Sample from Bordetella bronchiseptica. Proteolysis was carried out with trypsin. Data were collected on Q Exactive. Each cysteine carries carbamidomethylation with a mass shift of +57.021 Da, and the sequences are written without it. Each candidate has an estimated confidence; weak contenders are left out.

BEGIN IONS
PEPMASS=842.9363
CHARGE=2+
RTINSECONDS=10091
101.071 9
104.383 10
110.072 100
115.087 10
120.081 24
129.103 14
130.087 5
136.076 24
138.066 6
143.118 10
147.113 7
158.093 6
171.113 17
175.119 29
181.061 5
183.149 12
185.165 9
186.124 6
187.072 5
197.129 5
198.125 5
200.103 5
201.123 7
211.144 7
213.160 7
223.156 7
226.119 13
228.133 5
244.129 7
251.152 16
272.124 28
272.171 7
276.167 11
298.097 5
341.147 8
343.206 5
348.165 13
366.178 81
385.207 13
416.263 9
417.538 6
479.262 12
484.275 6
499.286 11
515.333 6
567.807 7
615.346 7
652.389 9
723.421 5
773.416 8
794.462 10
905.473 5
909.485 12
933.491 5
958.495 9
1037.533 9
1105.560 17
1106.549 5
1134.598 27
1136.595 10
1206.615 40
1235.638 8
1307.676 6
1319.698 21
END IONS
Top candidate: DLHITFNAGTPIETR
Est. probability: 99%
Mods: none
Theoretical neutral mass: 1683.8580 Da
Matched intensity: 51%
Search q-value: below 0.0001
Protein: ABC transporter, ATP-binding protein (L490_3201, A0ABR4R9A0)
Species: Bordetella bronchiseptica
Measured neutral mass: 1683.858 Da
Order taken from the database: D1-H3, N7-A8, G9-T10, P11-E13
Annotation: 110.072 is imm(H); 120.081 is imm(F); 158.093 is y1-NH3; 175.119 is y1; 183.149 is internal PI-CO; 201.123 is a2; 211.144 is internal PI; 223.156 is internal LH-CO; 251.152 is internal LH; 276.167 is y2; 348.165 is b3-H2O; 366.178 is b3; 479.262 is b4; 615.346 is y5; 773.416 is y7; 958.495 is y9; 1105.560 is y10; 1206.615 is y11; 1319.698 is y12